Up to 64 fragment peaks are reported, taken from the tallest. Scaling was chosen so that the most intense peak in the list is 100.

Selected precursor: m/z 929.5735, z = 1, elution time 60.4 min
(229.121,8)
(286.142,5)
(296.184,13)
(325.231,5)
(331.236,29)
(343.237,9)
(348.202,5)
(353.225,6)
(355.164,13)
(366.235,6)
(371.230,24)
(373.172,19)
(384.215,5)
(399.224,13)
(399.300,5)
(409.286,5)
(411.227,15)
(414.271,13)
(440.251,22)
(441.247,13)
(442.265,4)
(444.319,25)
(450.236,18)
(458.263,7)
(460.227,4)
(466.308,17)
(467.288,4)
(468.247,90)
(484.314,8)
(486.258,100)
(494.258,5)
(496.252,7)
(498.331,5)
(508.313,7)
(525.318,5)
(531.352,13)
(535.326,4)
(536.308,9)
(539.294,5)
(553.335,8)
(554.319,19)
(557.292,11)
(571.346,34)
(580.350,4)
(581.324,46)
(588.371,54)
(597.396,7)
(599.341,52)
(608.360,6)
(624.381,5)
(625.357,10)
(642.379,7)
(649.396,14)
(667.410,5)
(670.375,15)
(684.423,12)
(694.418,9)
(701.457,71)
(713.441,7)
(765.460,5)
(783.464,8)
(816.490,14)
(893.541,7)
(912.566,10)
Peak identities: 331.24: y3 | 444.32: y4 | 531.35: y5 | 588.37: y6 | 701.46: y7 | 816.49: y8 | 229.12: b2 | 399.22: b4 | 486.26: b5 | 599.34: b6 | 783.46: b8 | 571.35: y6-NH3 | 684.42: y7-NH3 | 468.25: b5-H2O | 581.32: b6-H2O | 694.42: b7-H2O | 765.46: b8-H2O | 371.23: a4 | 458.26: a5 | 286.14: internal DLG | 373.17: internal DLGS
Call: LDLGSLLAK
Est. probability: 90%
Alternative assignments: DLGSLLAKL, 10%
Another sequence also explains some of the peaks.
Formula: C42H76N10O13 | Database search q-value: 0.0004 | Source protein: Protein FAM149A (FAM149A, A5PLN7) | Organism: Homo sapiens | Measured neutral mass: 928.566 Da

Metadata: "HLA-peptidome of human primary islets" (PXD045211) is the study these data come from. The sample is from Homo sapiens. Sample conditions: material: pancreatic islets; clinical group: non-diabetic donor; treatment: none (untreated); extract: HLA class I-bound peptides (W6/32 immunoprecipitation). These peptides were analyzed without prior protease digestion. MS instrument: timsTOF SCP.